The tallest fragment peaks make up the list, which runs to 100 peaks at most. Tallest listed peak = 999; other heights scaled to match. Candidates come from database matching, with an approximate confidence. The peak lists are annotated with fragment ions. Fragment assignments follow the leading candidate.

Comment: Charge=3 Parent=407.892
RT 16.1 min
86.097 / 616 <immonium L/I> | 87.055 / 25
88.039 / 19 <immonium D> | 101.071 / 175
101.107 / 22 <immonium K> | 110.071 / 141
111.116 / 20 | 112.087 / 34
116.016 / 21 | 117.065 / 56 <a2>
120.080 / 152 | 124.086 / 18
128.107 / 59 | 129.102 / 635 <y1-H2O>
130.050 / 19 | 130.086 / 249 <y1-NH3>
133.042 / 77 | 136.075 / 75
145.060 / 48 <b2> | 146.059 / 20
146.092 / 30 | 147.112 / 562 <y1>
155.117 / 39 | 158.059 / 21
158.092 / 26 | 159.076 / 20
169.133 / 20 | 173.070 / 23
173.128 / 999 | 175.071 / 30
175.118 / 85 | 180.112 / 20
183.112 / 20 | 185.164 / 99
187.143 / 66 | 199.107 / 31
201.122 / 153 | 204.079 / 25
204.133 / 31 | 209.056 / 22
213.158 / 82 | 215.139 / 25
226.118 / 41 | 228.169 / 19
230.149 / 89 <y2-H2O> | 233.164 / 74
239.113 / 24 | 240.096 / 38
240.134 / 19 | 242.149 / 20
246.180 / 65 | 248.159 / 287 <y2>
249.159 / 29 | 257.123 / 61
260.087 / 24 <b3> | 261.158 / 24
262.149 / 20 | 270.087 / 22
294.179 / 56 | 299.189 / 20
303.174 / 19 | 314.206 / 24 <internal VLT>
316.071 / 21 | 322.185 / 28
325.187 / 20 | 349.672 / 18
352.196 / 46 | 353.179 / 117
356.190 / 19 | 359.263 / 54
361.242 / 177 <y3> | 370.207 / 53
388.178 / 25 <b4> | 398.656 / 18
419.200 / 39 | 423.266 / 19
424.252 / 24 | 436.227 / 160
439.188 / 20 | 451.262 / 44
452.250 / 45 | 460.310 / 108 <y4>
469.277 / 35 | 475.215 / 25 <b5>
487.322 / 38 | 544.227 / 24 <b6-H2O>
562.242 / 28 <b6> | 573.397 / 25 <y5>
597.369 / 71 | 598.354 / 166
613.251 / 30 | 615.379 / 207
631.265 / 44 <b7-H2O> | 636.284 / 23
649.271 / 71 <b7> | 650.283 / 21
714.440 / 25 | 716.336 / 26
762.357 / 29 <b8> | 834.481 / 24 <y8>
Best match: SGDKSSSLVLTK
Match probability: 0.99
Molecular formula: C51H92N14O20; Calculated mass: 1220.6612 Da; Intensity explained: 41%; Bonds covered: 10 of 11; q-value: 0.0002; Protein: Peptidase C14 caspase domain-containing protein (NITMOv2_3684, A0A0K2GGK9); Protein's organism: Nitrospira moscoviensis; Precursor neutral mass: 1220.654 Da; Order not shown by the fragments: S1-G2

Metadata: The sample was sourced from Nitrospira moscoviensis. Sample conditions: run type: fraction series; strain: M-1; genome: NZ_CP011801.1; material: cells; medium: NOB mineral salts medium with nitrite; setting: membrane bioreactor, steady state; extract: soluble protein fraction, high pH reversed-phase fractionated; fraction: high pH fraction 3. Proteins were cut into peptides with trypsin. Measured on Q Exactive.